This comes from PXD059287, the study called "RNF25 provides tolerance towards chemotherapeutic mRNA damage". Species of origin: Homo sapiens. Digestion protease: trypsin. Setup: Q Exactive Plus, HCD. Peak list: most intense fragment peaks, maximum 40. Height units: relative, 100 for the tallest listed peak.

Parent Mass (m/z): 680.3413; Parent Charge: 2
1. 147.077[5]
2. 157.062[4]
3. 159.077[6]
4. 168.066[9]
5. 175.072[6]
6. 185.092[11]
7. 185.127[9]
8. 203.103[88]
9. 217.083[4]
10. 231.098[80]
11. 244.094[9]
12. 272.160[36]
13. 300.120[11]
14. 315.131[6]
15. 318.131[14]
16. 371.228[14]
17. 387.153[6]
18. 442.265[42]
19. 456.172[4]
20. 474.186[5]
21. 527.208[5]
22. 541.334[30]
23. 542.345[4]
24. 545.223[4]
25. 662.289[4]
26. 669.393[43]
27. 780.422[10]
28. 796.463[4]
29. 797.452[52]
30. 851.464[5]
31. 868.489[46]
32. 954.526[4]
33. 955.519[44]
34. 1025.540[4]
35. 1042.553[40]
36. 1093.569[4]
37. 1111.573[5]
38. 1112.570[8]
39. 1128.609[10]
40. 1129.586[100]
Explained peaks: int(SS-CO) (147.077); int(SS-H2O) (157.062); int(SA) (159.077); int(SS) (175.072); y1 (185.127); a2 (203.103); int(ES) (217.083); b2 (231.098); y2 (272.160); b3-H2O (300.120); b3 (318.131); y3 (371.228); b4-H2O (387.153); y4 (442.265); b5-H2O (474.186); y5 (541.334); b6-H2O (545.223); y6 (669.393); y7-NH3 (780.422); y7 (797.452); y8-NH3 (851.464); y8 (868.489); y9 (955.519); y10 (1042.553); y11-H2O (1111.573); y11 (1129.586)
Proposed sequence: TESSSAQQVAVSR[Label:13C(6)15N(4)]
Assignment confidence: 99%
Other candidates: none found
Formula: C47[13C]6H92N14[15N]4O23 | Calculated monoisotopic mass: 1358.6665 Da | Error: +1.1 ppm | Share of listed intensity explained: 89% | Cleavages seen: 11 of 12 | From protein: Bromodomain-containing protein 2 (BRD2, P25440) | Taxon: Homo sapiens